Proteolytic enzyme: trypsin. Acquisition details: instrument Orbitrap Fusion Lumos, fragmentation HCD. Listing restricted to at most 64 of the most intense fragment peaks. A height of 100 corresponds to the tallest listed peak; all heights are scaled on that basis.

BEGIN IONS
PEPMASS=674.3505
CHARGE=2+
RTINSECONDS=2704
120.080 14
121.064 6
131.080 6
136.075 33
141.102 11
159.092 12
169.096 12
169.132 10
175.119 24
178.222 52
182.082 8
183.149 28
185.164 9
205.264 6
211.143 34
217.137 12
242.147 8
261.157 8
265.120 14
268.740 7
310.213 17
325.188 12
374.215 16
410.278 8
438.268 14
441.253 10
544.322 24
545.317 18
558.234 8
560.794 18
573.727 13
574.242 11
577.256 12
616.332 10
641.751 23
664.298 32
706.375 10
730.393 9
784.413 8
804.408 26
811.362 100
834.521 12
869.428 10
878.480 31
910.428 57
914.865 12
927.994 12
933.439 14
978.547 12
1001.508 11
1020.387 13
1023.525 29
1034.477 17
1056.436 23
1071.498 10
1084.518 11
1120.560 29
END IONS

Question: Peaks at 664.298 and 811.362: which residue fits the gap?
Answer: The distance between the peaks is 147.064, which fits the residue mass of phenylalanine (F), 147.068.

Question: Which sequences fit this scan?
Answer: GGLPLVFSGETDR
Reliability: firm, 99%

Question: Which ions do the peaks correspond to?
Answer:
m/z 120.080: imm(F)
m/z 175.119: y1
m/z 310.213: int. PLV
m/z 325.188: b4
m/z 410.278: a5
m/z 438.268: b5
m/z 560.794: y10(2+)
m/z 577.256: y5
m/z 664.298: y6
m/z 811.362: y7
m/z 910.428: y8
m/z 1023.525: y9
m/z 1120.560: y10

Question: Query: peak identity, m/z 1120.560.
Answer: m/z 1120.560, ion y10, the last 10 residues (PLVFSGETDR), charge 1+.

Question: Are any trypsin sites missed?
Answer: No missed cleavages.

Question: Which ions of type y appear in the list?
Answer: y1, y5, y6, y7, y8, y9 and y10.

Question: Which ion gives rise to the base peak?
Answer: m/z 811.362: y7, the last 7 residues (FSGETDR), charge 1+.